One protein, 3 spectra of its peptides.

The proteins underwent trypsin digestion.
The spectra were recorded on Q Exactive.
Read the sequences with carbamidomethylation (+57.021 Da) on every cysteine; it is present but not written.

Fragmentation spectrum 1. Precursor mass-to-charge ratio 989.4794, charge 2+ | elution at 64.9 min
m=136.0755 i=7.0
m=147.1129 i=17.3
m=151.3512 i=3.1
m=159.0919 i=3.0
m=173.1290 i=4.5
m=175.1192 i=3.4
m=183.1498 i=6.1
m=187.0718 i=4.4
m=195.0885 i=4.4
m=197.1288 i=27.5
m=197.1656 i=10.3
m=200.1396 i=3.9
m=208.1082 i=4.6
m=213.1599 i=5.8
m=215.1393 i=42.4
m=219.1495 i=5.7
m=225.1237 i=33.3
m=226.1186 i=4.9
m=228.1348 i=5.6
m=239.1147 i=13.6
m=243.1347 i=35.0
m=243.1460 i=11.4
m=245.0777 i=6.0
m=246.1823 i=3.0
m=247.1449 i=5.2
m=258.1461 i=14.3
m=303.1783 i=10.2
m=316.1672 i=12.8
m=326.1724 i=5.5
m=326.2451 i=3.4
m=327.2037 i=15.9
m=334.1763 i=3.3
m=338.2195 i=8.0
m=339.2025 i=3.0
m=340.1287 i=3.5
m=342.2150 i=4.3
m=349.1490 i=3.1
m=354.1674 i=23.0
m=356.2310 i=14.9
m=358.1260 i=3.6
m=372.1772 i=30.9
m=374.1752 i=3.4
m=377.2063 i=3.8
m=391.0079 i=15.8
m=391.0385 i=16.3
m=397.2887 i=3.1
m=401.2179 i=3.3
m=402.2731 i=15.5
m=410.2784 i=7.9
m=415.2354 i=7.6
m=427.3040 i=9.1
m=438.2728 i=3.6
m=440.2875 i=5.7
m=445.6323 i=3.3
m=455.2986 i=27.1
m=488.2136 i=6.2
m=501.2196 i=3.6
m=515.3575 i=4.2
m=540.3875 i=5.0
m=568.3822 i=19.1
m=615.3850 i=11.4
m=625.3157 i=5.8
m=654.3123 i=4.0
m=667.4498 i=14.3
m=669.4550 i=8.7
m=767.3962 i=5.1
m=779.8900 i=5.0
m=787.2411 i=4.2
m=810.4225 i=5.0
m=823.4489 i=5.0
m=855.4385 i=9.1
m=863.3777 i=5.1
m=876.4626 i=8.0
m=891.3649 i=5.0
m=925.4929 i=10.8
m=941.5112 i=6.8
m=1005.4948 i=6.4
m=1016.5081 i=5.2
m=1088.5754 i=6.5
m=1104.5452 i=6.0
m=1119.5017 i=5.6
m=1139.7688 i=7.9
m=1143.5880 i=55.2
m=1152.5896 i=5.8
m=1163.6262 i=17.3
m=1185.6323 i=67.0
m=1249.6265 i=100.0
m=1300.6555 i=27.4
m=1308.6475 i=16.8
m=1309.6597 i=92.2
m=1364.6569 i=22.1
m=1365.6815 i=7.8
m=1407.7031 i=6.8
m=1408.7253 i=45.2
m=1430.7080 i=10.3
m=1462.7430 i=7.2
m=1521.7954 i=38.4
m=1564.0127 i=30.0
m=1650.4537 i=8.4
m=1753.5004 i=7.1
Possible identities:
  EIELEDPFENM[Oxidation]GAQLVK (confident)
Fragment assignments: 147.1129: y1, 215.1393: a2, 225.1237: b2-H2O, 243.1347: b2, 246.1823: y2, 354.1674: b3-H2O, 372.1772: b3, 488.2136: PFEN internal, 615.3850: y6, 625.3157: y11 2+, 876.4626: y8, 941.5112: y9-CH4SO, 1005.4948: y9, 1088.5754: y10-CH4SO, 1185.6323: y11-CH4SO, 1249.6265: y11, 1300.6555: y12-CH4SO, 1364.6569: y12

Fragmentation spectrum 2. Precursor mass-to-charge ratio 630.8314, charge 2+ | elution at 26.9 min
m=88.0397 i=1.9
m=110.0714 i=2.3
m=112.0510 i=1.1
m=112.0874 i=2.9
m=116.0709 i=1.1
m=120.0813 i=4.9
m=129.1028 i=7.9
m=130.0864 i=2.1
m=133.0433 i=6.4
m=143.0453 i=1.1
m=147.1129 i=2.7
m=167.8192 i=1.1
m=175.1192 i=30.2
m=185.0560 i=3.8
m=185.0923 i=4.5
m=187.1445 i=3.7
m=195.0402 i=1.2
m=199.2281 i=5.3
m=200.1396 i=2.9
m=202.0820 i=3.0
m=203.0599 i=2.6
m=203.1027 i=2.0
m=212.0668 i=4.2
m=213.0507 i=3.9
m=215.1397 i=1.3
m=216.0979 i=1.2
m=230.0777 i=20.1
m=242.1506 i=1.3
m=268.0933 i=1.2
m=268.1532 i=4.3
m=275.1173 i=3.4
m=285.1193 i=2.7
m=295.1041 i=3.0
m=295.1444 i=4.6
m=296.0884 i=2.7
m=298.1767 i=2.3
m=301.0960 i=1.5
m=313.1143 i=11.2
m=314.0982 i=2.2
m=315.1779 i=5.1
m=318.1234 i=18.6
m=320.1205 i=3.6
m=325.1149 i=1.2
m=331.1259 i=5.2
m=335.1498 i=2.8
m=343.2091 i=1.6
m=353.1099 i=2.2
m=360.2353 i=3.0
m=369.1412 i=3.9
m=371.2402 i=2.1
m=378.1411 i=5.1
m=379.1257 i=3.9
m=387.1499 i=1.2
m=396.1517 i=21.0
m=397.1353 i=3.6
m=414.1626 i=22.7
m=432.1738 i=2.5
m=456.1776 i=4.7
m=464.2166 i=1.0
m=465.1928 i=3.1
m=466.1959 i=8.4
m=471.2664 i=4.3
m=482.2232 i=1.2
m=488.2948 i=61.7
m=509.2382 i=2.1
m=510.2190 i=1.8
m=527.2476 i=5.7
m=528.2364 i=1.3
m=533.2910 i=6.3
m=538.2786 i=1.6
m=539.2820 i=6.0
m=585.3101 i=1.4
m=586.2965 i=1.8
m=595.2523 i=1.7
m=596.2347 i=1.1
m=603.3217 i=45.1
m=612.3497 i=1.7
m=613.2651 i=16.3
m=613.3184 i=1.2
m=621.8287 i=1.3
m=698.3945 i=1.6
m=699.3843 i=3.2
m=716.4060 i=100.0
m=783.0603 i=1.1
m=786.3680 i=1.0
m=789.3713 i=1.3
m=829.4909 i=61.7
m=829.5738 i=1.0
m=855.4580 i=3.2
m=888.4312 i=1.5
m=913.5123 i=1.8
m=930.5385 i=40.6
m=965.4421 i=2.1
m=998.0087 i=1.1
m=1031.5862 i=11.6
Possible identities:
  DNTTIIDGAGKR (confident)
Fragment assignments: 88.0397: a1, 112.0874: imm(R-NH3), 175.1192: y1, 185.0923: TT-H2O internal, 187.1445: TI-CO internal, 202.0820: a2, 203.1027: TT internal, 212.0668: b2-H2O, 213.0507: b2-NH3, 215.1397: TI internal, 216.0979: NT internal, 230.0777: b2, 313.1143: b3-H2O, 314.0982: b3-NH3, 331.1259: b3, 343.2091: y3-NH3, 360.2353: y3, 414.1626: b4-H2O, 432.1738: b4, 471.2664: y5-NH3, 488.2948: y5, 527.2476: b5-H2O, 528.2364: b5-NH3, 585.3101: y6-H2O, 586.2965: y6-NH3, 603.3217: y6, 621.8287: prec-H2O 2+, 698.3945: y7-H2O, 699.3843: y7-NH3, 716.4060: y7, 829.4909: y8, 913.5123: y9-NH3, 930.5385: y9, 1031.5862: y10

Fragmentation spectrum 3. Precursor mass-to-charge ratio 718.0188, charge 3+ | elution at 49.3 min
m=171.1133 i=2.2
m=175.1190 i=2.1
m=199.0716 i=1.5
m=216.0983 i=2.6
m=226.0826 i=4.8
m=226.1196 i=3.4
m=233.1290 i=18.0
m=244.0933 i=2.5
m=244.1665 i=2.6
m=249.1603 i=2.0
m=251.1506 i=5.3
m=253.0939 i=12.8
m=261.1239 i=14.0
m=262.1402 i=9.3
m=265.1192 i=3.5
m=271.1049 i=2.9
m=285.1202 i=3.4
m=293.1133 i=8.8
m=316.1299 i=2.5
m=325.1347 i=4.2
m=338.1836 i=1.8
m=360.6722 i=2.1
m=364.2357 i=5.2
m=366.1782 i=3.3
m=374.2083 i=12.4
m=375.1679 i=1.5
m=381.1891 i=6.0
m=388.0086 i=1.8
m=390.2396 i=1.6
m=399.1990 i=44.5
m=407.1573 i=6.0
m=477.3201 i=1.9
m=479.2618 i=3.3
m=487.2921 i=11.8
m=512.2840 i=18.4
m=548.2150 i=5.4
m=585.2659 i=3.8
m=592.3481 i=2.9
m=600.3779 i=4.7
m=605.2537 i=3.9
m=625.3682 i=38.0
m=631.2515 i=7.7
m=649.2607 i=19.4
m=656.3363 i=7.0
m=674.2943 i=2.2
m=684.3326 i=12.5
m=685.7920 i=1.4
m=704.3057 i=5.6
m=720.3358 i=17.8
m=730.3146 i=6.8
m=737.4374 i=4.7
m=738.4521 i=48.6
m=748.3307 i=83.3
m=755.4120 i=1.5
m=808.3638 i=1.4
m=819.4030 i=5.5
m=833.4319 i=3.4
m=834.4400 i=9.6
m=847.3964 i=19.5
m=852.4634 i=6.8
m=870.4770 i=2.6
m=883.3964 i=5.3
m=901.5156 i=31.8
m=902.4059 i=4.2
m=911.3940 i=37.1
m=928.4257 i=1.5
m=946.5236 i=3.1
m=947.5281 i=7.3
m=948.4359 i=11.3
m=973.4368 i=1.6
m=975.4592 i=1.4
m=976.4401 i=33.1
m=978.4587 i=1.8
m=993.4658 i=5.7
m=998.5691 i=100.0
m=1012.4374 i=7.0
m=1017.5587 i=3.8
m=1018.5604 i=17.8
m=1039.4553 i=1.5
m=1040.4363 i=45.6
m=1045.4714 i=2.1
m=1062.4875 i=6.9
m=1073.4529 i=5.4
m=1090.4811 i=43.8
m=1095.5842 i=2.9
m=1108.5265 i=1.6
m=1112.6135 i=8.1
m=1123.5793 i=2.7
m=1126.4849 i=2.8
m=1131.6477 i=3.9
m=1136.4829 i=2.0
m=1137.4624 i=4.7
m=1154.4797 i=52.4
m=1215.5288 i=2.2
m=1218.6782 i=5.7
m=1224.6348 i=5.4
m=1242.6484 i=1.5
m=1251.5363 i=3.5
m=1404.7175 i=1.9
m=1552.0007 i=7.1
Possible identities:
  DRM[Oxidation]ETVYENPYILIHDK (confident)
Fragment assignments: 216.0983: EN-CO internal, 226.0826: EN-H2O internal, 233.1290: PY-CO internal, 244.0933: EN internal, 251.1506: IH internal, 253.0939: HD internal, 261.1239: PY internal, 262.1402: y2, 265.1192: YE-CO internal, 293.1133: YE internal, 316.1299: b5-H2O 2+, 325.1347: b5 2+, 364.2357: LIH internal, 366.1782: IHD internal, 374.2083: PYI internal, 375.1679: NPY internal, 381.1891: y3-H2O, 390.2396: YIL internal, 399.1990: y3, 407.1573: YEN internal, 477.3201: ILIH internal, 479.2618: LIHD internal, 487.2921: PYIL internal, 512.2840: y4, 548.2150: b4, 585.2659: b5-CH4SO, 600.3779: PYILI internal, 625.3682: y5, 631.2515: b5-H2O, 649.2607: b5, 684.3326: b6-CH4SO, 720.3358: a6, 730.3146: b6-H2O, 737.4374: PYILIH internal, 738.4521: y6, 748.3307: b6, 847.3964: b7-CH4SO, 883.3964: a7, 901.5156: y7, 911.3940: b7, 976.4401: b8-CH4SO, 998.5691: y8, 1012.4374: a8, 1040.4363: b8, 1090.4811: b9-CH4SO, 1095.5842: y9-NH3, 1112.6135: y9, 1126.4849: a9, 1137.4624: b9-NH3, 1154.4797: b9, 1224.6348: y10-NH3, 1251.5363: b10, 1404.7175: y11

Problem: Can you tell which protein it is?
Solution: Chaperonin GroEL (groL, A0A0B7GQ81, Treponema phagedenis).

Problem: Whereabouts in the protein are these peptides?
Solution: EIELEDPFENMGAQLVK (58-74), DRMETVYENPYILIHDK (208-224), DNTTIIDGAGKR (327-338).

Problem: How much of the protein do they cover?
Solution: In residues: 46 of 544, or 8%.